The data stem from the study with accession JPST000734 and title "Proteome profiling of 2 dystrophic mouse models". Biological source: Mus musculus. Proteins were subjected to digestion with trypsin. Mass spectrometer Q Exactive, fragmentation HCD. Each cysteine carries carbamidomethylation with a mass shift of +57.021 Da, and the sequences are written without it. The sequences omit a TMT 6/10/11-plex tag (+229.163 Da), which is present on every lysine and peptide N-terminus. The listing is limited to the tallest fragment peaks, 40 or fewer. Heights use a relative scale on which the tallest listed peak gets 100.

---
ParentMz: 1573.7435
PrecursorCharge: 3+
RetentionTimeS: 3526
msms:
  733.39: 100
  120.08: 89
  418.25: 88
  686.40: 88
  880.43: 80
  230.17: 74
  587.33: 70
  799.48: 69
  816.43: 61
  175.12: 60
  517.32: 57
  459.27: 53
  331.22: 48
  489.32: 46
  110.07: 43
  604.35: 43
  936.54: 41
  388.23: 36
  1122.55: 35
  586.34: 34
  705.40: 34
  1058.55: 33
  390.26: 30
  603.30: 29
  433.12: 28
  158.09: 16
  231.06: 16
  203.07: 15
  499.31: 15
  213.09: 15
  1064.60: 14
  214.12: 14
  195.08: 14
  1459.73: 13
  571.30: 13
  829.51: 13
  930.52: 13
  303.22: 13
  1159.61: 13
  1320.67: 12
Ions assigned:
110.07 imm H
120.08 imm F
158.09 y1-NH3
175.12 y1
203.07 internal SD
214.12 internal VN
230.17 cleaved tag
231.06 internal DD
303.22 a1
331.22 b1
388.23 y3
390.26 a2
418.25 b2
433.12 internal SDDD
459.27 y4
489.32 a3
499.31 b3-H2O
517.32 b3
586.34 b4-H2O
587.33 y5
604.35 b4
686.40 y6
705.40 a5
733.39 b5
799.48 y7
816.43 b6-CH4SO
880.43 b6
936.54 y8
1058.55 b8-CH4SO
1064.60 y9
1122.55 b8
1159.61 b9-CH4SO
Peptide call: TSVSEM[Oxidation]LETLSDDDFVNVASFNSNAQDVSCFQHLVQANVR
Assignment confidence: 90%
Theoretical neutral mass: 4718.2068 Da; Precursor mass error: +0.4 ppm; Matched intensity: 92%; Bonds covered: 15 of 39; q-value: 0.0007; Protein: Voltage-dependent calcium channel subunit alpha-2/delta-1 (Cacna2d1, O08532); Species: Mus musculus; Precursor neutral mass: 4718.209 Da; Residues whose order the peaks leave open: L7-E8, T9-F31, N38-V39